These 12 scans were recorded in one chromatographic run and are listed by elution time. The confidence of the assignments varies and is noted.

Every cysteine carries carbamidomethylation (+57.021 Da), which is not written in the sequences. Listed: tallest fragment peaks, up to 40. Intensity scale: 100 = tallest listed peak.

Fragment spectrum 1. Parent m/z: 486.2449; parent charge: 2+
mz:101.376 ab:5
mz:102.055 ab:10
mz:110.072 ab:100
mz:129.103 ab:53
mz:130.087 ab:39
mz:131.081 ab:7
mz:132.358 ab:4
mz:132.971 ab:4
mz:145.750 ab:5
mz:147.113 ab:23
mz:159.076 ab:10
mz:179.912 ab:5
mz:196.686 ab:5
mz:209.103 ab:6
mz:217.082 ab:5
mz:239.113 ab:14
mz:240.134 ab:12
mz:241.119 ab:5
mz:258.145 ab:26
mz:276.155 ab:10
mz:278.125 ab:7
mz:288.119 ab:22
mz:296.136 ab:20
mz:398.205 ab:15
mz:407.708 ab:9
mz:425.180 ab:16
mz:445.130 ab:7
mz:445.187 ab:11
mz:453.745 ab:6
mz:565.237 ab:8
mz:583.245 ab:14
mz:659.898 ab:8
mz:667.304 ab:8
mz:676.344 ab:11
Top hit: SAHTDAIEK
Posterior probability: 85%
Fragment annotation: immonium E = 102.055, immonium H = 110.072, y1-18 = 129.103, y1-17 = 130.087, a2 = 131.081, y1 = 147.113, b2 = 159.076, int AH = 209.103, int TD = 217.082, int HT = 239.113, y2-18 = 258.145, y2 = 276.155, b3-18 = 278.125, int TDA = 288.119, b3 = 296.136, y7-18(2+) = 398.205, int AHTD = 425.180, b6-18 = 565.237, b6 = 583.245, y6 = 676.344

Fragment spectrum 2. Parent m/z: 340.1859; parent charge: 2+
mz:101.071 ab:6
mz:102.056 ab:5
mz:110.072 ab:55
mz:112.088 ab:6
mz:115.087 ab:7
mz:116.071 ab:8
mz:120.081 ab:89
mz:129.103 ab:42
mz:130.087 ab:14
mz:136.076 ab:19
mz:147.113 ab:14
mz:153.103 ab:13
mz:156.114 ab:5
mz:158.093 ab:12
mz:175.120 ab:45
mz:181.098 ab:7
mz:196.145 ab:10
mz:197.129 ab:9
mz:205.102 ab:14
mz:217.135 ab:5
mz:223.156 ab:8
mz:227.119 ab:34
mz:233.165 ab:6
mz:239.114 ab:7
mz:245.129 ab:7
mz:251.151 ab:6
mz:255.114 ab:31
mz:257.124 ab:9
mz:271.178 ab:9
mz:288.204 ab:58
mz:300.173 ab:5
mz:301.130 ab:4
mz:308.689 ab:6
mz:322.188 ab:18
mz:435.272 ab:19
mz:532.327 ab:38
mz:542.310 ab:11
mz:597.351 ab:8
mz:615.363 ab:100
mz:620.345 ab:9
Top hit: no peptide assigned

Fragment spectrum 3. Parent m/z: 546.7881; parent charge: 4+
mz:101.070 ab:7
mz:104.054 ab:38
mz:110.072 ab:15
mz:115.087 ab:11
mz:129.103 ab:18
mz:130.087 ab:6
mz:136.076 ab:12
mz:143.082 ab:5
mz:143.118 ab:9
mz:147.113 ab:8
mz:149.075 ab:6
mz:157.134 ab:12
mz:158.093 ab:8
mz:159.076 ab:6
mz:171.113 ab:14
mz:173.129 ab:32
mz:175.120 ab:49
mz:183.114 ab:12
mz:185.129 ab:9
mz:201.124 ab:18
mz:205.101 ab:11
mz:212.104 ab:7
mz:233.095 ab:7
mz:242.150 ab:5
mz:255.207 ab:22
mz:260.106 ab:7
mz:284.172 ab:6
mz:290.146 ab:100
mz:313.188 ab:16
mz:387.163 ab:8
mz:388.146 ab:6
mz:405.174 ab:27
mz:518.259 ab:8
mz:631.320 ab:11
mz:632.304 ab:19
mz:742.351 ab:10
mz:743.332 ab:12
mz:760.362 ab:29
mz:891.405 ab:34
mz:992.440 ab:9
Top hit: AALATGKTESLNADSAAVSAAHK
Posterior probability: 50%
Fragment annotation: immonium H = 110.072, a2 = 115.087, y1-18 = 129.103, y1-17 = 130.087, b2 = 143.082, y1 = 147.113, y2 = 284.172

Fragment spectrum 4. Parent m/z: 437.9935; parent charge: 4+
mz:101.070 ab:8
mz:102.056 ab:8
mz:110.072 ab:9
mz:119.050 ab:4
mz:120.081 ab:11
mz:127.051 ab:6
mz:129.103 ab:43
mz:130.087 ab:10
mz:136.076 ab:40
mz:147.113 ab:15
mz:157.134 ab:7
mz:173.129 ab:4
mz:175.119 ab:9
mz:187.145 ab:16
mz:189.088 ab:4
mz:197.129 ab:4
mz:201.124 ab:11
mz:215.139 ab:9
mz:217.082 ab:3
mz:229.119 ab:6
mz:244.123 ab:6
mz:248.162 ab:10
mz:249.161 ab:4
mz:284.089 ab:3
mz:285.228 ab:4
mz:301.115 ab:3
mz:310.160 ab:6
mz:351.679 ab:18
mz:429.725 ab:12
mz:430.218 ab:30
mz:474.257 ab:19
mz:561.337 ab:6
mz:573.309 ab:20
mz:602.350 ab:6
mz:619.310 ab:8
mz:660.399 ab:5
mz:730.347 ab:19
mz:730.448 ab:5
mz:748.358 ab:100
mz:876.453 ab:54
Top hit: VEGDQYITIKKPETK
Posterior probability: 90%
Fragment annotation: immonium Q = 101.070, immonium E = 102.056, y1-18 = 129.103, y1-17 = 130.087, immonium Y = 136.076, y1 = 147.113, a2 = 201.124, b2 = 229.119, y2 = 248.162, int GDQ = 301.115, y4 = 474.257, y5 = 602.350, y6 = 730.448

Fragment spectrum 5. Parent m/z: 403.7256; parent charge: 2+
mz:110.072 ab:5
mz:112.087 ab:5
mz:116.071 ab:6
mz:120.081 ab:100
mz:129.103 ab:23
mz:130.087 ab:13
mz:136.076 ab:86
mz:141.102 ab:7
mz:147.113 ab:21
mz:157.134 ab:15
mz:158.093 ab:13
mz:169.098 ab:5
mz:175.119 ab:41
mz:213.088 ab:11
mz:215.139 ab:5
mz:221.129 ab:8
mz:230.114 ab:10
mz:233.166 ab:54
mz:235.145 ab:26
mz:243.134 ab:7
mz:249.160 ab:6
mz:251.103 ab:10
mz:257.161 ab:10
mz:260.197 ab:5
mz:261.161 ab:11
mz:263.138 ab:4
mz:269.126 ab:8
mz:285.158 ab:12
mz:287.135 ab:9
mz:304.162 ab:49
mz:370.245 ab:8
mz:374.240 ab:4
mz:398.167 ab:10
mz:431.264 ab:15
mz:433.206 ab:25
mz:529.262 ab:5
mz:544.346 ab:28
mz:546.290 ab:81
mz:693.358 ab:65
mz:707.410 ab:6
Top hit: unidentified

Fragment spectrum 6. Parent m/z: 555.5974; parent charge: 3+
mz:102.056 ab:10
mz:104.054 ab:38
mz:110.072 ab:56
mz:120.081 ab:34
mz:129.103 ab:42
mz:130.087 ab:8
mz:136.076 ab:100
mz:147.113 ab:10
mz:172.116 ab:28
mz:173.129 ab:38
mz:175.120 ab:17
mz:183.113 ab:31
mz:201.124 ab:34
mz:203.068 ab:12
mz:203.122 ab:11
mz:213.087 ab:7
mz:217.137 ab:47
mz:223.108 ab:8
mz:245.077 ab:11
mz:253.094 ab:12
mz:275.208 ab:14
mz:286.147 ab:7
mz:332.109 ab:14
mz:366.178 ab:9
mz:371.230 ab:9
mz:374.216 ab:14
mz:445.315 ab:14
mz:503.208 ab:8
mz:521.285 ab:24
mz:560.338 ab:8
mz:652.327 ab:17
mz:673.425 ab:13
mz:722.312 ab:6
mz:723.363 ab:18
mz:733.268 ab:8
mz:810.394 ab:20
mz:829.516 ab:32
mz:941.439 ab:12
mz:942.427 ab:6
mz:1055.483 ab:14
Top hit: no reliable match

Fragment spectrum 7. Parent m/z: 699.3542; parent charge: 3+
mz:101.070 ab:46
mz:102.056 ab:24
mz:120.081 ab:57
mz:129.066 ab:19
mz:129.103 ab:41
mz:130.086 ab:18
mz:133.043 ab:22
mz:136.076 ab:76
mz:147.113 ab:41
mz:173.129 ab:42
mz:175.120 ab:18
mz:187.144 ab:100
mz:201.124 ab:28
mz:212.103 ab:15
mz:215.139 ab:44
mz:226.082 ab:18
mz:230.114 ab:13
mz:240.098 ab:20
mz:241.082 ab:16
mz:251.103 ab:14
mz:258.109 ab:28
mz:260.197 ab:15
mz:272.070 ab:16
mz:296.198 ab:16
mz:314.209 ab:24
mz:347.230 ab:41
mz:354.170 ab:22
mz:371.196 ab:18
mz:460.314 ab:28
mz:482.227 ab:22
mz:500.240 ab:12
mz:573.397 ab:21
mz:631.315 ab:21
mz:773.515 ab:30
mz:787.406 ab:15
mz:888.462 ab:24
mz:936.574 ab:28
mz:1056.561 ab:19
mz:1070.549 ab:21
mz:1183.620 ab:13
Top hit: no confident match
Seems to contain ions of: QEIECQNQEYSLLLSIK [z=3] - y1 = 147.113, b2 = 258.109, y2 = 260.197, y3 = 347.230, b3 = 371.196, y4 = 460.314, y5 = 573.397, y7 = 773.515, y8 = 936.574

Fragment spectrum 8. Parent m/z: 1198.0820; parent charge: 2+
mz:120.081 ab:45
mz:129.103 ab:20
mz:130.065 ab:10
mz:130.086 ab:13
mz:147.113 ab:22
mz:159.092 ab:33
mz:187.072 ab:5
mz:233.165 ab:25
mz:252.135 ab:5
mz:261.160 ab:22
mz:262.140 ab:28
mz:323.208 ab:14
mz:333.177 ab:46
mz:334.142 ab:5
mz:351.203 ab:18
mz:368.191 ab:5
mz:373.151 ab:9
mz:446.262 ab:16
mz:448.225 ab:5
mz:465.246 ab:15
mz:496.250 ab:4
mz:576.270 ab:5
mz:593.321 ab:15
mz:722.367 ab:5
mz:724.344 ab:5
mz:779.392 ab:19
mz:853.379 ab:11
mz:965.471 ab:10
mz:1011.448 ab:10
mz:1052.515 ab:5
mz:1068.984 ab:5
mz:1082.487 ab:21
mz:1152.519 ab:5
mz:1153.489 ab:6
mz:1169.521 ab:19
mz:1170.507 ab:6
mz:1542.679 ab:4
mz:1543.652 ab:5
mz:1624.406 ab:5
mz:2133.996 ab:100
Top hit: no reliable match
Seems to contain ions of: LFPPGVNQMEGTASWGEFIADK [z=2] - y1 = 147.113, b2 = 261.160, y2 = 262.140, y3 = 333.177, y4 = 446.262, y6 = 722.367, y7 = 779.392, y8 = 965.471, y20 = 2133.996

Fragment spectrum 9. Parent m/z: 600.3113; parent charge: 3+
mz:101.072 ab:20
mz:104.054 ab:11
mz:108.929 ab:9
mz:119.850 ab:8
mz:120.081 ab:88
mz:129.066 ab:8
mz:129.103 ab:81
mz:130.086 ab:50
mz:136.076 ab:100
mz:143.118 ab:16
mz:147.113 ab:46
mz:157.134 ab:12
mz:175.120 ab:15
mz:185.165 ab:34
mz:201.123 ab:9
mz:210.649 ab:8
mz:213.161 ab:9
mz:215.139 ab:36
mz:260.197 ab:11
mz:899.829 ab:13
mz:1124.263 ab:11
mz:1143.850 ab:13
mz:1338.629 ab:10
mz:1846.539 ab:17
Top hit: unknown

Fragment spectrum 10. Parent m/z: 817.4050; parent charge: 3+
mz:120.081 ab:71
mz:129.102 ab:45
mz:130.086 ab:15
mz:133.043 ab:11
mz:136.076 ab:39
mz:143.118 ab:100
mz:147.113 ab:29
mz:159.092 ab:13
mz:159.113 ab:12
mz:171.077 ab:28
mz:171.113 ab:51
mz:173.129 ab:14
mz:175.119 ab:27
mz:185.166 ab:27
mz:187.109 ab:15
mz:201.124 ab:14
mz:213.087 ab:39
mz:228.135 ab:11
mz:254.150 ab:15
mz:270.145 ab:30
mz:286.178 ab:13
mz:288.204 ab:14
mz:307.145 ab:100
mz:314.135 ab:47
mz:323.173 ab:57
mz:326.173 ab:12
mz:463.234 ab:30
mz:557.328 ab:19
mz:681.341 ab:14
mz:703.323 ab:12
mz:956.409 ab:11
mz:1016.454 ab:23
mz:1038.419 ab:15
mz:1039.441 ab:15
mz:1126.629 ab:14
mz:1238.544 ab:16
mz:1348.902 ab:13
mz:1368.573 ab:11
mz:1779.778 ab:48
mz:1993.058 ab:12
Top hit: not identified

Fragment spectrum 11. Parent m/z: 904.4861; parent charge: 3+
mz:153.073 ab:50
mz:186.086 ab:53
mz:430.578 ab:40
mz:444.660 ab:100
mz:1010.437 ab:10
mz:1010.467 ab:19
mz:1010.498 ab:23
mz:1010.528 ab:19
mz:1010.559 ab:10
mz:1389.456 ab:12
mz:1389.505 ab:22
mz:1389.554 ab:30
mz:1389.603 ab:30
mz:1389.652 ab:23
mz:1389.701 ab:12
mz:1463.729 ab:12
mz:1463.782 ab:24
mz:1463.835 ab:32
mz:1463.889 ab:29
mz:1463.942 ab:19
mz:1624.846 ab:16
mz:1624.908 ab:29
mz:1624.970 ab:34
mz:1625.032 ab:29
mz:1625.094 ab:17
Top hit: none found

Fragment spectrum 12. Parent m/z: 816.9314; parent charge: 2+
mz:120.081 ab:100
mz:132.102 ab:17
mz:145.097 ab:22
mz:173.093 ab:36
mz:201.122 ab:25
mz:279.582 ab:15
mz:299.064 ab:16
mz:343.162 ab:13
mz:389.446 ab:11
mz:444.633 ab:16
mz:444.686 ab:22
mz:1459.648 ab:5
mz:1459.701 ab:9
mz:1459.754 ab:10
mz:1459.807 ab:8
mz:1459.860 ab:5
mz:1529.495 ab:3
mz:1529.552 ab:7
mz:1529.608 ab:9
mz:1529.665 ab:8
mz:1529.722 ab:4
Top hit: no confident match

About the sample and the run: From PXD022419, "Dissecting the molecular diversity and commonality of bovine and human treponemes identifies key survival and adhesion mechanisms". Sample conditions: material: cell pellet. Enzyme: trypsin. The experiment used Q Exactive as its mass spectrometer.